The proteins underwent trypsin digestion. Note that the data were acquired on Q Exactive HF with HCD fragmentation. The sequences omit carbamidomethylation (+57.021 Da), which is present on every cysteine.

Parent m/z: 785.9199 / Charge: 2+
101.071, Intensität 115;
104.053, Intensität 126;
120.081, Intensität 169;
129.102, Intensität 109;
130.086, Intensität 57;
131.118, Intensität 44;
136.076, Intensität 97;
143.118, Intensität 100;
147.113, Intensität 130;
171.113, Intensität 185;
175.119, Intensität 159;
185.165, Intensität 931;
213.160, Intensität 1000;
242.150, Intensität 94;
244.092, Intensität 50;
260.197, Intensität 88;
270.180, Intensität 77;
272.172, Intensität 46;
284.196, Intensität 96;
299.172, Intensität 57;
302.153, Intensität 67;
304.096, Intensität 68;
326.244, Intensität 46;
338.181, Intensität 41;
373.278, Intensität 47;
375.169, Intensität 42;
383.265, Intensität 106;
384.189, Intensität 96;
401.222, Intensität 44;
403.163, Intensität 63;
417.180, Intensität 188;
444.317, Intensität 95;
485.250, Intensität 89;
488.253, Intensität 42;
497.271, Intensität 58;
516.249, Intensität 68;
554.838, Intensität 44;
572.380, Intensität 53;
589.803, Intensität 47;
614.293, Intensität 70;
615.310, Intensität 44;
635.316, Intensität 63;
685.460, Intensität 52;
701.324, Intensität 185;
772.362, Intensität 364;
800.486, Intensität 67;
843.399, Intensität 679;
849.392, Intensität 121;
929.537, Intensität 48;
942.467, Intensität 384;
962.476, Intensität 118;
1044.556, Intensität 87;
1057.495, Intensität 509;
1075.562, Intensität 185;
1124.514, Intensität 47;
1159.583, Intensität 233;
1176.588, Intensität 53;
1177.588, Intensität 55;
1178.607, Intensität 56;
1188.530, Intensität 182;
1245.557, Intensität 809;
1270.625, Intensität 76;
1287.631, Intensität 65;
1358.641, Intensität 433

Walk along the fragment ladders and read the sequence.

The precursor, m/z 785.9199 with charge state 2+, has neutral mass 1569.825 Da.

y series read C-terminus first; origin at water plus a proton (19.018):
y1 147.113: +128.095 = K
y2 260.197: +113.084 = L/I
y3 373.278: +113.081 = L/I
y4 444.317: +71.039 = A
y5 572.380: +128.063 = Q
y6 685.460: +113.080 = L/I
y7 800.486: +115.026 = D
y8 929.537: +129.051 = E
y9 1044.556: +115.019 = D
y10 1159.583: +115.027 = D
y11 1287.631: +128.048 = Q
Whole peptide (MH+) minus the last y ion: 283.20 = an open gap

For the b series, read from the N-terminus and start from a proton (1.007):
b2 171.113: +170.106 = a gap that fits A + V, or G + L/I (order open)
b3 284.196: +113.083 = L/I

Partial sequence: <170.106>LQDDEDLQALLK. I and L are not distinguished.

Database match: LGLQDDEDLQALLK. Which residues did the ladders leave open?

170.106 Da is LG, whose residues add up to 170.106.
The peptide's calculated mass is 1569.825 Da.

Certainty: 99%
Fragment ions:
- imm. Q, 101.071
- y1-H2O+, 129.102
- y1-NH3+, 130.086
- a2+, 143.118
- y1+, 147.113
- b2+, 171.113
- y2+, 260.197
- b3+, 284.196
- y3+, 373.278
- y4+, 444.317
- y5+, 572.380
- y11-H2O++, 635.316
- y6+, 685.460
- y7+, 800.486
- y8+, 929.537
- y9+, 1044.556
- y10+, 1159.583
- y11-NH3+, 1270.625
- y11+, 1287.631
Apparently also in the isolation window: IVIGMDVAASEFYR [z=2] - y1+ 175.119, b2+ 213.160, b3+ 326.244, y2+ 338.181, b4+ 383.265, y3+ 485.250, y4+ 614.293, y5+ 701.324, y6+ 772.362, y7+ 843.399, y8+ 942.467, y9+ 1057.495, y10+ 1188.530, y11+ 1245.557, y12+ 1358.641